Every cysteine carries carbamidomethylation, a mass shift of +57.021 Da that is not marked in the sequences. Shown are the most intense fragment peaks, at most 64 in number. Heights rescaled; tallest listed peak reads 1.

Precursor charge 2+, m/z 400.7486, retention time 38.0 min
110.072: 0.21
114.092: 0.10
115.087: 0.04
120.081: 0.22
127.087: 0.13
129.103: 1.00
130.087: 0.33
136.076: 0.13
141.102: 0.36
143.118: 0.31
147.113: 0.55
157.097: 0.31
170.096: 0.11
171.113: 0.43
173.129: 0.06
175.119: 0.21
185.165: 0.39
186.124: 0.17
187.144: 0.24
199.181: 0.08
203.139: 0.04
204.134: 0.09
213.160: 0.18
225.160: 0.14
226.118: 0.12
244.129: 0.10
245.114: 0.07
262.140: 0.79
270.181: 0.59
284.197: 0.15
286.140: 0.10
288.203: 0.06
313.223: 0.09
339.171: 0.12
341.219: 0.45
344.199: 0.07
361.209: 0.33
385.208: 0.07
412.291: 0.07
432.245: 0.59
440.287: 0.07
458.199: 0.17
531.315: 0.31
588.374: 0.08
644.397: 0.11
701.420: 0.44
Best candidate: VGLVAVDK - 50% or VGIVAVDK - 50%
Observed mass: 799.483 Da
Peak assignments (best match):
a2: 129.103
y1-NH3: 130.087
internal-GL-CO: 143.118
y1: 147.113
b2: 157.097
internal-GL: 171.113
internal-LV-CO: 185.165
internal-LV: 213.160
y2-H2O: 244.129
y2-NH3: 245.114
y2: 262.140
b3: 270.181
internal-LVA: 284.197
internal-AVD: 286.140
internal-GLVA: 341.219
y3: 361.209
internal-VAVD: 385.208
a5: 412.291
y4: 432.245
b5: 440.287
y5: 531.315
y6: 644.397
y7: 701.420

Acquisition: Sampled organism(s): Equus caballus. Sample details: material: synovial fluid; extract: ProteoMiner depleted. The sample was digested using trypsin. Spectrometer: Q Exactive.